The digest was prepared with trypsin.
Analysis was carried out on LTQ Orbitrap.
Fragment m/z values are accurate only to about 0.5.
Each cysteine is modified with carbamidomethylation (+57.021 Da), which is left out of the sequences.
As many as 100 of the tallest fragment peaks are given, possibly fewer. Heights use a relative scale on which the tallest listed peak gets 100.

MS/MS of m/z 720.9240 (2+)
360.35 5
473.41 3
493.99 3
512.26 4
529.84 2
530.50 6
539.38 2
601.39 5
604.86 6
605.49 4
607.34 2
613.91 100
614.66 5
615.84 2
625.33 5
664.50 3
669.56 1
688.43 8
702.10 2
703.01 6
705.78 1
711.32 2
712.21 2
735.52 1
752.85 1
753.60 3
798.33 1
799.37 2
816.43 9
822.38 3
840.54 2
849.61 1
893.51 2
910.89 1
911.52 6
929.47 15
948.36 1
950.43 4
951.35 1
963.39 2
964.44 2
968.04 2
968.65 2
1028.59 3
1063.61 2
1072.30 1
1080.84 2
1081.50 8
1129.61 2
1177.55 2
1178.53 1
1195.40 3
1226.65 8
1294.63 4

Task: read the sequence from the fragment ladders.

With m/z 720.9240 and charge 2+, the precursor has a neutral mass of 1439.833 Da.

y ladder as read from the C-terminus, with water plus a proton (19.018) as the base:
y? 360.35: +341.33 = an unread stretch
y? 473.41: +113.06 = L/I
y? 530.50: +57.09 = G
y? 601.39: +70.89 = A
y? 688.43: +87.04 = S
y? 816.43: +128.00 = K/Q
y? 929.47: +113.04 = L/I
y? 1028.59: +99.12 = V
y? 1129.61: +101.02 = T
y? 1226.65: +97.04 = P
Subtract the last y ion from the whole peptide (MH+): 214.19 = tentatively D + V, or L/I + T, order unknown

b ions: N-terminus first, starting mass one proton (1.007):
b? 625.33: +624.32 = an unread stretch
b? 753.60: +128.27 = K/Q
b? 840.54: +86.94 = S
b? 1081.50: +240.96 = tentatively K/Q + L/I, order unknown
b? 1294.63: +213.13 = tentatively G + R, or N + V, order unknown
From the last b ion to the whole peptide (MH+, less water): 128.20 = K/Q

The steps fix [214.19]PTVL(K/Q)SAGL[213.13](K/Q), where a mass stands for residues that they leave open. Read L as L or I.

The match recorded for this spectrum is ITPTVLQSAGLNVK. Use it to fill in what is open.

214.19 Da is IT, whose residues add up to 214.132.
213.13 Da is NV, whose residues add up to 213.111.
Calculated mass 1439.835 Da; observed 1439.833 Da.

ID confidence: secure
Fragment annotation:
- y(12)^2+, 613.91
- y(9), 929.47
- y(8), 816.43
- y(12), 1226.65
- b(11), 1081.50
- y(7), 688.43
- y(5), 530.50
- y(6), 601.39
- y(3), 360.35
- b(6), 625.33
- b(13), 1294.63
- b(10)-H2O, 950.43
- y(13)^2+, 664.50
- y(10), 1028.59
- b(7), 753.60
- y(4), 473.41
- b(8)-H2O, 822.38
- b(12)-H2O, 1177.55
- b(9)-H2O, 893.51
- b(8), 840.54
- b(6)-H2O, 607.34
- y(11), 1129.61